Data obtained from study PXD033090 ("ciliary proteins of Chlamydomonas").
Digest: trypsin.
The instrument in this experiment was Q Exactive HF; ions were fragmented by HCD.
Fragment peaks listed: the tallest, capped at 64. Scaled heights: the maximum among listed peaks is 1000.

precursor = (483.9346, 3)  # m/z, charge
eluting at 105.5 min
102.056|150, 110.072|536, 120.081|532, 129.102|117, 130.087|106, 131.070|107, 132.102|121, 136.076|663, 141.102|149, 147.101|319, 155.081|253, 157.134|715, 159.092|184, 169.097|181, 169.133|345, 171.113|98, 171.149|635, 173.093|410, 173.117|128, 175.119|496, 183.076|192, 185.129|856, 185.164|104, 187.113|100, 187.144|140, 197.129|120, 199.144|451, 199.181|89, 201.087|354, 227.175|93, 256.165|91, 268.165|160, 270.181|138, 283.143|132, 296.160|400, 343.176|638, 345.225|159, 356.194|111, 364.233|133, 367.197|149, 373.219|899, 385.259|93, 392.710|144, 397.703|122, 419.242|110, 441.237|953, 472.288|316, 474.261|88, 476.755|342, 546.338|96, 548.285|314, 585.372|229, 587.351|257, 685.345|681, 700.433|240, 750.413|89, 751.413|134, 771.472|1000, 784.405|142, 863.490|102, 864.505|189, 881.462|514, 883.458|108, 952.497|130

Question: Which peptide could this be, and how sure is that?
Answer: EALALAPVHEIMR
Estimated confidence: 0.99

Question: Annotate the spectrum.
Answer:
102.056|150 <a1>, 110.072|536 <immonium H>, 120.081|532 <n/a>, 129.102|117 <n/a>, 130.087|106 <n/a>, 131.070|107 <n/a>, 132.102|121 <n/a>, 136.076|663 <n/a>, 141.102|149 <n/a>, 147.101|319 <n/a>, 155.081|253 <n/a>, 157.134|715 <n/a>, 159.092|184 <n/a>, 169.097|181 <n/a>, 169.133|345 <n/a>, 171.113|98 <n/a>, 171.149|635 <n/a>, 173.093|410 <a2>, 173.117|128 <n/a>, 175.119|496 <y1>, 183.076|192 <b2-18>, 185.129|856 <n/a>, 185.164|104 <n/a>, 187.113|100 <n/a>, 187.144|140 <n/a>, 197.129|120 <n/a>, 199.144|451 <n/a>, 199.181|89 <n/a>, 201.087|354 <b2>, 227.175|93 <n/a>, 256.165|91 <internal-ALA>, 268.165|160 <internal-APV>, 270.181|138 <n/a>, 283.143|132 <n/a>, 296.160|400 <b3-18>, 343.176|638 <y5(2+)>, 345.225|159 <n/a>, 356.194|111 <n/a>, 364.233|133 <n/a>, 367.197|149 <b4-18>, 373.219|899 <n/a>, 385.259|93 <n/a>, 392.710|144 <y6(2+)>, 397.703|122 <n/a>, 419.242|110 <y3>, 441.237|953 <y7(2+)>, 472.288|316 <n/a>, 474.261|88 <n/a>, 476.755|342 <y8(2+)>, 546.338|96 <n/a>, 548.285|314 <y4>, 585.372|229 <n/a>, 587.351|257 <n/a>, 685.345|681 <y5>, 700.433|240 <n/a>, 750.413|89 <n/a>, 751.413|134 <n/a>, 771.472|1000 <n/a>, 784.405|142 <y6>, 863.490|102 <n/a>, 864.505|189 <n/a>, 881.462|514 <y7>, 883.458|108 <n/a>, 952.497|130 <y8>

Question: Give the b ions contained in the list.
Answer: b2.

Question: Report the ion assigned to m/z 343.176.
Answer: The ion y5(2+) gives the peak at m/z 343.176; it corresponds to the last 5 residues (HEIMR), charge 2+.